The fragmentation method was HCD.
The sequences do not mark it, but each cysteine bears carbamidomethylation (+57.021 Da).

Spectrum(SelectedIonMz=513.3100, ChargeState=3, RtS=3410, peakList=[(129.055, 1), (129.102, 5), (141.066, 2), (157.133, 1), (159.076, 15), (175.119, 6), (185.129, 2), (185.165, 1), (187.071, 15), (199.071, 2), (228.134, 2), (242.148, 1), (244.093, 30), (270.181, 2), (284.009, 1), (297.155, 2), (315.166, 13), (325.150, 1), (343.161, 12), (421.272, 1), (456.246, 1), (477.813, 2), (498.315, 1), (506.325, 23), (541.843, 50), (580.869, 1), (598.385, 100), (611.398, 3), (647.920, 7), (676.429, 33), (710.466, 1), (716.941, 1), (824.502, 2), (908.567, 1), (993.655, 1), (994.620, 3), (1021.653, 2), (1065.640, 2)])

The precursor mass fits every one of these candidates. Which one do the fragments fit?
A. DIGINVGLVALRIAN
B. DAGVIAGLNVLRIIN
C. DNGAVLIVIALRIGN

Best fit: B
Counting the matched b and y ions gives 1 for A, 11 for B and 0 for C.

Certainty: 90%
Peak labels: 598.385 y11^2; 541.843 y10^2; 676.429 y13^2; 244.093 b3; 506.325 y9^2; 187.071 b2; 159.076 a2; 343.161 b4; 647.920 y12^2; 611.398 y5-NH3; 994.620 y9-NH3; 824.502 y7-NH3; 1065.640 y10-NH3; 477.813 y8^2; 185.129 int(IA); 456.246 b5; 498.315 y4-NH3; 710.466 y6-NH3; 421.272 y7^2; 157.133 int(IA-CO); 325.150 b4-H2O